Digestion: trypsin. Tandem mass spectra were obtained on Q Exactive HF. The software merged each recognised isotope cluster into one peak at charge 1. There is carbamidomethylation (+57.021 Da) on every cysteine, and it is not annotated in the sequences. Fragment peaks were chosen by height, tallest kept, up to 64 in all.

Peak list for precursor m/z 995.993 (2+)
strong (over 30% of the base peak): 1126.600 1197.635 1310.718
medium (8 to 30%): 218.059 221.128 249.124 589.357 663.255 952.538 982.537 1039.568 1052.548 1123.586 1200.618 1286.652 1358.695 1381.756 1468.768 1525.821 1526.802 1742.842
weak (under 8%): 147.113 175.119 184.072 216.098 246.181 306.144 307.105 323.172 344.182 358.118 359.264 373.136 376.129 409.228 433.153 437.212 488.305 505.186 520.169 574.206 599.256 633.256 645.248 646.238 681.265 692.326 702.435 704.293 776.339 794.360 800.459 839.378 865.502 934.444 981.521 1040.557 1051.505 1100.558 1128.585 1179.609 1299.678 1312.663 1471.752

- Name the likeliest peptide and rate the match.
  TFGCGSAIASSSYLTELVK, probability 99%

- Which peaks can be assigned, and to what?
  y1 147.113; internal GSA 216.098; internal GC 218.059; a2 221.128; y2 246.181; b2 249.124; b3 306.144; internal LTE 344.182; y3 359.264; internal CGSA 376.129; y4 488.305; b5-H2O 505.186; y5 589.357; b7-H2O 663.255; b7 681.265; y6 702.435; b8-H2O 776.339; b8 794.360; y7 865.502; y8 952.538; y9 1039.568; y10 1126.600; y11-H2O 1179.609; y11 1197.635; y12 1310.718; y13 1381.756; y14 1468.768; y15 1525.821; y17 1742.842

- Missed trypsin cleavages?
  It has none.

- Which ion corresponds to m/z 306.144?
  The peak at m/z 306.144 belongs to b3, i.e. the first 3 residues (TFG), charge 1+.